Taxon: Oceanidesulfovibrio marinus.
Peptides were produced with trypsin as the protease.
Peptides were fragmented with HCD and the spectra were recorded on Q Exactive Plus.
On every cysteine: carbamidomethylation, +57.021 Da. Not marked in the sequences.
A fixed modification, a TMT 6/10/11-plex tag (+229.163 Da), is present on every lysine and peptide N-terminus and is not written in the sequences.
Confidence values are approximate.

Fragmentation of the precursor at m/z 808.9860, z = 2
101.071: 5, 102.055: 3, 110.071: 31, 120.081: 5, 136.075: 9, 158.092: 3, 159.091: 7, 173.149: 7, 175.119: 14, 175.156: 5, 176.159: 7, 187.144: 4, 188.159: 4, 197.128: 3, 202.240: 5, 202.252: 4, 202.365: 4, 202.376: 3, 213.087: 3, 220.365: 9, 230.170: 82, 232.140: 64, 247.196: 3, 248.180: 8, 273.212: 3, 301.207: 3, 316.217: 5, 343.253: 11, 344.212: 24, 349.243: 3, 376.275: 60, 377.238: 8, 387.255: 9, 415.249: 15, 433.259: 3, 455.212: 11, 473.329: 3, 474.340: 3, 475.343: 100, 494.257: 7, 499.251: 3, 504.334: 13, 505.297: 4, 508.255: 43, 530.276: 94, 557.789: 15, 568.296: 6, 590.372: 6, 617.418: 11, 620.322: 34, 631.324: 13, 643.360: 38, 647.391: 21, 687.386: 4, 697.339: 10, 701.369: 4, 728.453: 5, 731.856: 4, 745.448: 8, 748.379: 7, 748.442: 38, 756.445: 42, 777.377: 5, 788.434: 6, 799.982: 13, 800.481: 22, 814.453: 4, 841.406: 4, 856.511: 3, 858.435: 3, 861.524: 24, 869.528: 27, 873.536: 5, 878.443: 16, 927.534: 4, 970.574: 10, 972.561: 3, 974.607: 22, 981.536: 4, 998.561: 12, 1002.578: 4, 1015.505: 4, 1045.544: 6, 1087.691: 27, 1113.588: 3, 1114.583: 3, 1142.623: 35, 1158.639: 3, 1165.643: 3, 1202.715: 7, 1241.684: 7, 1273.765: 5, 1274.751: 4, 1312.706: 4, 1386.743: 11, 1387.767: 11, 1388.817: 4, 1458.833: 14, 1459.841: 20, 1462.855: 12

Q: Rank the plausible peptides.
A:
1) NADILITGDVK [99%]

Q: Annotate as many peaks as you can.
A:
mz,ion
475.34,y2
530.28,b3
230.17,tag ion
376.28,y1
756.45,b5
643.36,b4
748.44,y5
1142.62,b9
869.53,b6
1087.69,y8
861.52,y6
344.21,b1
974.61,y7
800.48,prec-H2O++ iso1
647.39,y4
415.25,b2
799.98,prec-H2O++
970.57,b7
387.26,a2
1202.72,y9
1241.68,b10
590.37,y3
1273.77,y10
316.22,a1
728.45,a5

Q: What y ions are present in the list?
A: y1, y2, y3, y4, y5, y6, y7, y8, y9 and y10.

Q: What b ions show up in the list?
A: b1, b2, b3, b4, b5, b6, b7, b9 and b10.

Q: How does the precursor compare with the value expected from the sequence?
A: The m/z calculates to 808.9848, so the error is +1.5 ppm.

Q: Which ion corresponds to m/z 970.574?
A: The ion b7 accounts for m/z 970.574: the first 7 residues (NADILIT), charge 1+.